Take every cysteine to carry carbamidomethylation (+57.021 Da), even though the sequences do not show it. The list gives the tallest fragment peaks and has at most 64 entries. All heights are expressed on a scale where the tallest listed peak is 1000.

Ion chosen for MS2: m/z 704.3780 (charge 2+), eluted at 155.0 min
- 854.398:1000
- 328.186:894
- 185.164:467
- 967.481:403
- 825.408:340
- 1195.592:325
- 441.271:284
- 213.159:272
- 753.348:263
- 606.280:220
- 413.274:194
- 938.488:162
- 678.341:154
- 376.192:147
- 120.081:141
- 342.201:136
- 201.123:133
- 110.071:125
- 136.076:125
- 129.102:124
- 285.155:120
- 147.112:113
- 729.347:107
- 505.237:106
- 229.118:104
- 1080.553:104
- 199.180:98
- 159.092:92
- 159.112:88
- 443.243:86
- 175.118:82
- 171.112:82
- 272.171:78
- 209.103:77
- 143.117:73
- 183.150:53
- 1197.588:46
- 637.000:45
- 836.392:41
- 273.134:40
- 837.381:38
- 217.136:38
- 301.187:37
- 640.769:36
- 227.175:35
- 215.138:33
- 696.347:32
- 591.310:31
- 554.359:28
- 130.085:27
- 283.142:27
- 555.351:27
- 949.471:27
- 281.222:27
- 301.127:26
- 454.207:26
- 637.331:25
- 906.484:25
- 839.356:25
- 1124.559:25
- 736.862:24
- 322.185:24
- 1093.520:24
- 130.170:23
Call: IVDLITFTEGSGR (confidence 99%)
Chemical formula: C62H102N16O21
Matched intensity: 68%
Protein match: Interferon regulatory factor 3 (IRF3, Q14653)
Location: 326-338
Organism: Homo sapiens
Residues whose order the peaks leave open: I1-V2, G10-G12
Fragment ions: 854.398 = y8, 328.186 = b3, 185.164 = a2, 967.481 = y9, 1195.592 = y11, 441.271 = b4, 213.159 = b2, 753.348 = y7, 606.280 = y6, 413.274 = a4, 376.192 = y4, 120.081 = imm(F), 342.201 = internal DLI, 201.123 = internal DL-CO, 505.237 = y5, 229.118 = internal DL, 1080.553 = y10, 199.180 = internal LI-CO, 175.118 = y1, 836.392 = y8-H2O, 837.381 = y8-NH3, 227.175 = internal LI, 215.138 = internal IT, 554.359 = b5, 949.471 = y9-H2O

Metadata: Sample origin: Homo sapiens. Ion dissociation was performed by HCD.